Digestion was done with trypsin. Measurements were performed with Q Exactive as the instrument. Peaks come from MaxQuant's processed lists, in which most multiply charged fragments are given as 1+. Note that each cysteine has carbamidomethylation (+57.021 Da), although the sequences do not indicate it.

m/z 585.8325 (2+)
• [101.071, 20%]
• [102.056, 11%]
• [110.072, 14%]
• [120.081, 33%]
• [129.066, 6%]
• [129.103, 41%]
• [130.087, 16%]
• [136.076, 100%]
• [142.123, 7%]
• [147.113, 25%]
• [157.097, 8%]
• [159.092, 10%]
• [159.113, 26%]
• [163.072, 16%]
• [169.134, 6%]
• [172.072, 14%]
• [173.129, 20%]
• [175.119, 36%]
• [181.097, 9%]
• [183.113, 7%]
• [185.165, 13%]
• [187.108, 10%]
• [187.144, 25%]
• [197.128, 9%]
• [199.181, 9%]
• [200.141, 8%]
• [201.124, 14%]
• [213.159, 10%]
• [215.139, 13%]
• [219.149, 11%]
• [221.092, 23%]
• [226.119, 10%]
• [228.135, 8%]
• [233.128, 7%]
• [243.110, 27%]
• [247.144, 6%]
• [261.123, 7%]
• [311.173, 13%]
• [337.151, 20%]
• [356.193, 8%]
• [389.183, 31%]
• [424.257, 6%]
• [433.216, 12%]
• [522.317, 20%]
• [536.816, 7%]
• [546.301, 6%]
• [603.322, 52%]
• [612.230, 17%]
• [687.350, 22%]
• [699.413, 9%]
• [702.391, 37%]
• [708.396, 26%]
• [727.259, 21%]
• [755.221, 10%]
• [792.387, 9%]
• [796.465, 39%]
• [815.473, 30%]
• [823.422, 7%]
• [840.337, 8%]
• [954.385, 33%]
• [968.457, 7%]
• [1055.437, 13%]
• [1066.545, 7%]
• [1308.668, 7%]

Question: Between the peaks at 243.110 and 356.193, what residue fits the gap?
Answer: The gap is 113.083, which matches leucine or isoleucine (L/I), residue mass 113.084.

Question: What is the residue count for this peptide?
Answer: It contains 13 residues.

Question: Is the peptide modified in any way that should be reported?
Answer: No modification to report.

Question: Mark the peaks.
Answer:
175.119  y1
433.216  y5
546.301  y6
603.322  y7
702.391  y8
815.473  y9
172.072  b2
243.110  b3
356.193  b4
228.135  internal GLG

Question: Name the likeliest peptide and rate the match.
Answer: GNALLVGLGGSGR, 0.99

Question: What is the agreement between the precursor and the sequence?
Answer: Since the calculated m/z is 585.8331, the error works out to -1.0 ppm.